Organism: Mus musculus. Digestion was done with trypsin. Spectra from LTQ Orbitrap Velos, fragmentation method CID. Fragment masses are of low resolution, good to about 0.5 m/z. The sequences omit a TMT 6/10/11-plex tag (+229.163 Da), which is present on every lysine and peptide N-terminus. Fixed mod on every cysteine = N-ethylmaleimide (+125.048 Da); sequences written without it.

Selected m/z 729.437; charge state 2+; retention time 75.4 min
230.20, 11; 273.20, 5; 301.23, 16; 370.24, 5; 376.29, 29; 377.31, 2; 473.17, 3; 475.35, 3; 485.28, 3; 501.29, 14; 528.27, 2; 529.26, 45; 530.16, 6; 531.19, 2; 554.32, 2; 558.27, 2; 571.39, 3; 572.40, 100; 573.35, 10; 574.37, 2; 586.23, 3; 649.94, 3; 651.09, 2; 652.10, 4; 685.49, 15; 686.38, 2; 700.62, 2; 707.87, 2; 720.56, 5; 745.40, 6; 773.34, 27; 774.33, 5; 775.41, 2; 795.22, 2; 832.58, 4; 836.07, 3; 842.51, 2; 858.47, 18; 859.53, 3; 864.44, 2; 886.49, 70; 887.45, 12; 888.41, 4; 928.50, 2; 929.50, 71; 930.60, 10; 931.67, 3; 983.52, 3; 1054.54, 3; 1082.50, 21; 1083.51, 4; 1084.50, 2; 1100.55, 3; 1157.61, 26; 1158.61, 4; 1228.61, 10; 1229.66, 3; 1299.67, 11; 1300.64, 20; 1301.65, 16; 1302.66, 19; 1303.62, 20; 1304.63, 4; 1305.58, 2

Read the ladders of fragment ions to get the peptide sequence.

Neutral mass 1456.859 Da (precursor m/z 729.437, 2+).

y ladder from the C-terminus, baseline water + proton = 19.018:
y1 376.29: +357.27 = K(+229.16)
y2 475.35: +99.06 = V
y3 572.40: +97.05 = P
y4 685.49: +113.09 = L/I
y5 832.58: +147.09 = F
y6 929.50: +96.92 = P
y7 1157.61: +228.11 = C(+125.05)
Gap between the last y ion and the whole peptide (MH+): 300.26 = A with the terminal +229.16

b ladder (N-terminus first), start = proton (1.007):
b1 301.23: +300.22 = A with the terminal +229.16
b2 529.26: +228.03 = C(+125.05)
b4 773.34: +244.08 = a gap consistent with D + E, or F + P, or L/I + M, or M(+15.99) + P
b5 886.49: +113.15 = L/I
b6 983.52: +97.03 = P
b7 1082.50: +98.98 = V
How far from the last b ion to MH+ minus water? 357.36 = K(+229.16)

Calculated mass 1456.852 Da; matched peptide ACPFLPVK. Note that the steps do not separate L from I.

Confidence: confident
Fragment annotation: 572.40 (y3+), 929.50 (y6+), 886.49 (b5+), 529.26 (b2+), 376.29 (y1+), 773.34 (b4+), 1157.61 (y7+), 1082.50 (b7+), 858.47 (a5+), 301.23 (b1+), 685.49 (y4+), 501.29 (a2+), 887.45 (b5+ iso1), 930.60 (y6+ iso1), 573.35 (y3+ iso1), 530.16 (b2+ iso1), 745.40 (a4+), 774.33 (b4+ iso1), 273.20 (a1+), 720.56 (prec-H2O++), 832.58 (y5+), 1158.61 (y7+ iso1), 1083.51 (b7+ iso1), 1054.54 (a7+), 475.35 (y2+), 983.52 (b6+), 686.38 (y4+ iso1), 377.31 (y1+ iso1)